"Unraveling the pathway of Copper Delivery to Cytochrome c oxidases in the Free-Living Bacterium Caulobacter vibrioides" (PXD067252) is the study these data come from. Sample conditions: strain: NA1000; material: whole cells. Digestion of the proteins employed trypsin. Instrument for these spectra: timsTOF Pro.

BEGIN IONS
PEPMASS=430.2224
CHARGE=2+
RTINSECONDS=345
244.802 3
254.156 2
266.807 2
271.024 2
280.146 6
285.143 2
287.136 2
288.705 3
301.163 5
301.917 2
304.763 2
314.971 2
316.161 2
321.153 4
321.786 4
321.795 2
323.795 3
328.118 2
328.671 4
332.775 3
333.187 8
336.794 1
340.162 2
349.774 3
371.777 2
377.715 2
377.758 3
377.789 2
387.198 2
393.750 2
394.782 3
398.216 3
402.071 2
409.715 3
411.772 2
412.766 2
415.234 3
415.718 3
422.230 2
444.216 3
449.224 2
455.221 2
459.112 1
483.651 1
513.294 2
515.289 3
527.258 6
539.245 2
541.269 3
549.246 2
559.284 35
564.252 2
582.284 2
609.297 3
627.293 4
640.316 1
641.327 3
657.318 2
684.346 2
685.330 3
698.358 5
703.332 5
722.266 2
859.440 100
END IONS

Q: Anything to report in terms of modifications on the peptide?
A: The answer is no.

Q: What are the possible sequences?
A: SGRPETGR [95%]

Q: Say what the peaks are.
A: 280.146: y5++, 301.163: b3, 316.161: y3-NH3, 333.187: y3, 398.216: b4, 444.216: y4-H2O, 527.258: b5, 541.269: y5-H2O, 559.284: y5, 685.330: b7, 698.358: y6-NH3, 859.440: precursor

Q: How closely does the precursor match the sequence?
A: The expected m/z is 430.2227, making the error -0.6 ppm.

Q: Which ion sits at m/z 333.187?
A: m/z 333.187: y3, the last 3 residues (TGR), charge 1+.

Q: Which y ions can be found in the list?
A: y3 and y5.